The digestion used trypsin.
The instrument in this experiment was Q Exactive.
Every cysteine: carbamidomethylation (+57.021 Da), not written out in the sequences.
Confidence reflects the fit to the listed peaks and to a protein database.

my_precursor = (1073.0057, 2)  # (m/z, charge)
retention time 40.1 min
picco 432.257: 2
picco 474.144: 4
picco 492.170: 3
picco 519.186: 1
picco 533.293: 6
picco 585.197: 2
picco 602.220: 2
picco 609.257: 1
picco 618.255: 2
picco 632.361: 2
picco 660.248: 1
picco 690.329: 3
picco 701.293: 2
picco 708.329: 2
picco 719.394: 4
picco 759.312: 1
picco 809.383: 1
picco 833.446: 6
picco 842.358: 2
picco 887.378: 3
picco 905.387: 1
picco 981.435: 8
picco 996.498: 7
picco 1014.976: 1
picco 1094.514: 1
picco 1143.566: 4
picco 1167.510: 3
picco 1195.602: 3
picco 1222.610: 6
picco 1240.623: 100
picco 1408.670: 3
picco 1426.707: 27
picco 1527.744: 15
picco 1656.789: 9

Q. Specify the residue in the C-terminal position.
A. It is lysine (K).

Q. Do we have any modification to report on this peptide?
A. Yes, the peptide carries oxidation on M4.

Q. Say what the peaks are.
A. internal-QNM(ox)E 519.186, y5 533.293, b5 618.255, y6 632.361, b6-H2O 701.293, y7 719.394, b7-H2O 887.378, b7 905.387, y9 996.498, y10 1143.566, y11-H2O 1222.610, y11 1240.623, y12 1426.707, y13 1527.744, y14 1656.789

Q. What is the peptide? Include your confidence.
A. VQNM(ox)ETWPFYNSVTGDIK - 0.99

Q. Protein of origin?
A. Probable plastid-lipid-associated protein 4, chloroplastic (PAP4, Q9LU85), residues 160 to 177; it is shared, with other genes numbering 3.